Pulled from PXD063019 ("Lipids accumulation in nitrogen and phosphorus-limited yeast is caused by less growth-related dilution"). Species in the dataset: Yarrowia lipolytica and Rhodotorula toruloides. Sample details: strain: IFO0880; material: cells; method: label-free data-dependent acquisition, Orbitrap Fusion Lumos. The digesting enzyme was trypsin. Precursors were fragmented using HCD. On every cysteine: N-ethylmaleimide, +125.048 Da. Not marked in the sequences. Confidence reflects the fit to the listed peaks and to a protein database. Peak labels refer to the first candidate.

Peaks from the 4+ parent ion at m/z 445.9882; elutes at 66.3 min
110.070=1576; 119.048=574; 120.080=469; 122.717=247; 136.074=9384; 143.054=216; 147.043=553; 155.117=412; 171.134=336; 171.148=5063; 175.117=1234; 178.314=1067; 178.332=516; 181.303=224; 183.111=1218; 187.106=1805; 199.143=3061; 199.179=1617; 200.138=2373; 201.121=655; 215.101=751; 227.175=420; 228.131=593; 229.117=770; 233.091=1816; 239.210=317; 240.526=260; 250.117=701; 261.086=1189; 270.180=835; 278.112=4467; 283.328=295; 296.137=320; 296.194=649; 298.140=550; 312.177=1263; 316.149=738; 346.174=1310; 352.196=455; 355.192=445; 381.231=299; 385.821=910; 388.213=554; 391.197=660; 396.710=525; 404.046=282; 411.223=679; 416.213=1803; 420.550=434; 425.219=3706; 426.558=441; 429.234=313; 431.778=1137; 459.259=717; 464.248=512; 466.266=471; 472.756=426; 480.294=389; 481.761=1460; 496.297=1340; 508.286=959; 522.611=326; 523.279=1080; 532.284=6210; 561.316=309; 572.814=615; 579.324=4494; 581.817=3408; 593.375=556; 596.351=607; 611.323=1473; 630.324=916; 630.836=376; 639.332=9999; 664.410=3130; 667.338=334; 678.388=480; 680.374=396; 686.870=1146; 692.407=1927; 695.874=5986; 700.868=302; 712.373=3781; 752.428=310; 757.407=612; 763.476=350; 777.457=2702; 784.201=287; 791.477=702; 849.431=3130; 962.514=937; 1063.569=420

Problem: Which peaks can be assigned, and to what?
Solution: 639.332 = y11++ | 136.074 = imm(Y) | 532.284 = y9++ | 695.874 = y12++ | 278.112 = b2 | 712.373 = y6 | 425.219 = y7++ | 581.817 = y10++ | 849.431 = y7 | 200.138 = int NI-CO | 187.106 = int DV-CO | 416.213 = y7-H2O++ | 199.179 = int IL-CO | 110.070 = imm(H) | 611.323 = y5 | 481.761 = y8++ | 496.297 = y4 | 312.177 = y2 | 175.117 = y1 | 183.111 = int VT-H2O | 261.086 = b2-NH3 | 686.870 = y12-H2O++ | 523.279 = y9-H2O++ | 962.514 = y8 | 630.324 = y11-H2O++ | 229.117 = int LD | 215.101 = int DV | 316.149 = int DVT | 250.117 = a2 | 391.197 = b3 | 201.121 = int VT | 572.814 = y10-H2O++ | 228.131 = int NI | 388.213 = y10+++ | 298.140 = int DVT-H2O | 464.248 = y12+++ | 352.196 = int TLH | 355.192 = y9+++ | 426.558 = y11+++ | 472.756 = y8-H2O++ | 227.175 = int IL | 1063.569 = y9 | 429.234 = int LDVT

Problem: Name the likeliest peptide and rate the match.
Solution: YNILDVTLHTDAIHR
Assignment confidence: 99%

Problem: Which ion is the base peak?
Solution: The identity of the m/z 639.332 peak is y11++: the last 11 residues (DVTLHTDAIHR), charge 2+.

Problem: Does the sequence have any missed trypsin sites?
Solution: Zero.